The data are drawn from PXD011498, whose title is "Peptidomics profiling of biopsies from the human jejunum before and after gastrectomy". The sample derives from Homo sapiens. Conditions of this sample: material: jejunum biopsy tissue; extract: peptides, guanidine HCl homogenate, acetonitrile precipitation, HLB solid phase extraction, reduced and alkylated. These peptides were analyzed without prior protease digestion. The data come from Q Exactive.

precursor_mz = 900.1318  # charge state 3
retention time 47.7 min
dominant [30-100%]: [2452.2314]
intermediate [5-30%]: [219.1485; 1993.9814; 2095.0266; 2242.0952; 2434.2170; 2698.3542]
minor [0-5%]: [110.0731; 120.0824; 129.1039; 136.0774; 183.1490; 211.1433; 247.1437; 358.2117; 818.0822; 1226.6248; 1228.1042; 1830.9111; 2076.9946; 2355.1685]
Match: FVPIFTYGELQRMQEKERNKGQ
Conf.: 0.90
Chemical formula: C120H188N34O35S | Mass error: +1.4 ppm | Explained intensity: 96% | Backbone bonds with an ion: 6 of 21 | From protein: Promotilin (MLN, P12872) | Protein positions: 26-47 | Order not fixed by the main ion series: F1-V2, G8-Q22
Peak assignments:
ion	m/z
y15	1830.9111
y16 +Y	1993.9814
y17 +T	2095.0266
y18 +F	2242.0952
y19 +I	2355.1685
y20 +P	2452.2314
y20^2	1226.6248
y20^3	818.0822
b2 +FV	247.1437
y20-H2O	2434.2170
a2	219.1485
prec	2698.3542
internal-PI-CO	183.1490
internal-PI	211.1433
internal-PIF	358.2117
immonium F	120.0824
immonium Y	136.0774